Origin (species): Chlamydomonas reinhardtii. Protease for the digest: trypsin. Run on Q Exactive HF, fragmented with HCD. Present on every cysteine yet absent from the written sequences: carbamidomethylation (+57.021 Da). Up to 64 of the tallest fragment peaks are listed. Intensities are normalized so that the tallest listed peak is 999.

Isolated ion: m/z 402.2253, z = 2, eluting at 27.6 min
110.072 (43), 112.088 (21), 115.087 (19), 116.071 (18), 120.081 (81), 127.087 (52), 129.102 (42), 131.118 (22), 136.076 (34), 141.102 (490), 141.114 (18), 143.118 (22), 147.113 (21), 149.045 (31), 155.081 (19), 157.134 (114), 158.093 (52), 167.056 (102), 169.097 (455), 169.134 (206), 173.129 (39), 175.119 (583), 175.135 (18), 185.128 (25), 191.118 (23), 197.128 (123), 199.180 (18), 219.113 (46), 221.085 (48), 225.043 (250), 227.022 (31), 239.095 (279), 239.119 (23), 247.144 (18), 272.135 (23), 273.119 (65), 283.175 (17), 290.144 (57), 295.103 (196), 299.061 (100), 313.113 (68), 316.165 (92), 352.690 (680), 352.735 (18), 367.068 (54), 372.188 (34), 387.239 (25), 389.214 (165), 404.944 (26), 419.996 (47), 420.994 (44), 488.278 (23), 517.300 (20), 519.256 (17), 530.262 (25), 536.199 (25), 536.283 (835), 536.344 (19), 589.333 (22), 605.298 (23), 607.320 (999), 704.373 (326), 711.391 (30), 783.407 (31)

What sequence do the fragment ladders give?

Precursor neutral mass is 802.436 Da (m/z 402.2253, charge state 2+).

Reading the y ions from the C-terminus, with water plus a proton (19.018) as the start:
y1 175.119: +156.101 = R
y2 290.144: +115.025 = D
y3 389.214: +99.070 = V
y4 536.283: +147.069 = F
y5 607.320: +71.037 = A
y6 704.373: +97.053 = P
How far from the last y ion to MH+? 99.07 = V

The matching peptide is VPAFVDR; 802.434 Da is its calculated mass.

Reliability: firm, 99%
Annotated peaks: 607.320 (y5), 536.283 (y4), 352.690 (y6^2+), 175.119 (y1), 141.102 (internal PA-CO), 169.097 (internal PA), 704.373 (y6), 169.134 (a2), 389.214 (y3), 197.128 (b2), 316.165 (internal PAF), 120.081 (F immonium), 273.119 (y2-NH3), 290.144 (y2), 158.093 (y1-NH3), 219.113 (internal AF), 372.188 (y3-NH3), 530.262 (internal PAFVD), 272.135 (y2-H2O), 191.118 (internal AF-CO), 112.088 (R-NH3 immonium), 247.144 (internal FV), 519.256 (y4-NH3)